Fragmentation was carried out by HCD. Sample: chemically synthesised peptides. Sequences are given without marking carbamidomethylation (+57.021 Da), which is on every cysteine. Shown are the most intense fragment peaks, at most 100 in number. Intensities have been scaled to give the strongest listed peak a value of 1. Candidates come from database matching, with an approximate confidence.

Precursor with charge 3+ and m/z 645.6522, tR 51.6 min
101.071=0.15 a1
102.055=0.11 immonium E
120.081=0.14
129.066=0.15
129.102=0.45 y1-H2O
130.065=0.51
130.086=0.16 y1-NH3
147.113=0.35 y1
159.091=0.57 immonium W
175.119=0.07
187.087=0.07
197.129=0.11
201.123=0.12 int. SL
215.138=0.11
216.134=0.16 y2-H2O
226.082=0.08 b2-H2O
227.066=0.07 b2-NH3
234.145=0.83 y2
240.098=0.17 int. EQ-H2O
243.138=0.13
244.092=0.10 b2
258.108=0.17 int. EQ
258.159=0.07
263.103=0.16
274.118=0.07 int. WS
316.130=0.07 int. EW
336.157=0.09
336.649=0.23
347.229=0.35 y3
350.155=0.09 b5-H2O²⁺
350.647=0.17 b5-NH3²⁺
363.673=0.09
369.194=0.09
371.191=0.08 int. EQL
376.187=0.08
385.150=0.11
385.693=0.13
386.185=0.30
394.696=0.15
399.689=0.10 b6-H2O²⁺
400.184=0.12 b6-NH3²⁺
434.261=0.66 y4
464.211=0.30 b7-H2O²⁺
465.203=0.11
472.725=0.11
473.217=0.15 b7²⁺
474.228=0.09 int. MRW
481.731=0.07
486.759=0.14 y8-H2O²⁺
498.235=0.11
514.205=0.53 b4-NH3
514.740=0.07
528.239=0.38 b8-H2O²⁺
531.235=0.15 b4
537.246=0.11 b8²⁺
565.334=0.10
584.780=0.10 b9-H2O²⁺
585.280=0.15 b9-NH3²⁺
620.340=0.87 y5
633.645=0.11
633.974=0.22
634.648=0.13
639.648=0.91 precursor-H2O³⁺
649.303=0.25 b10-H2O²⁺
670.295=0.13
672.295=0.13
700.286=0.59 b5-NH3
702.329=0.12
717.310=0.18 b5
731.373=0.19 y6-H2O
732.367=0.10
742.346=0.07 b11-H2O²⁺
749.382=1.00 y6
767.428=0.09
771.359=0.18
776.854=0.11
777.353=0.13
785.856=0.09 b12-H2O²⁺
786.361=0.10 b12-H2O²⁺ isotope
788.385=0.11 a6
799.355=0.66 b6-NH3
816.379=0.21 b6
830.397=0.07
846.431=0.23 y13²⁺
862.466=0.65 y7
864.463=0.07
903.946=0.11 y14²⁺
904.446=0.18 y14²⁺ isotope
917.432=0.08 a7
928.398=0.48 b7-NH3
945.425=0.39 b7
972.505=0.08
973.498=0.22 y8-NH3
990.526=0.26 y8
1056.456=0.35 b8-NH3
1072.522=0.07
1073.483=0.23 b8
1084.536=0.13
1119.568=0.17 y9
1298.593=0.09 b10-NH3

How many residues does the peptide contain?
The peptide has 15 residues.

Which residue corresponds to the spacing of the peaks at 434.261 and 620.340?
Between the peaks lies a gap of 186.079, matching tryptophan (W), for which the residue mass is 186.079.

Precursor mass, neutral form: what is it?
(m/z − 1.00728) × 3 = 1933.935 Da.

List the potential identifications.
#1 QDMRWVEQLEWSLSK (0.99)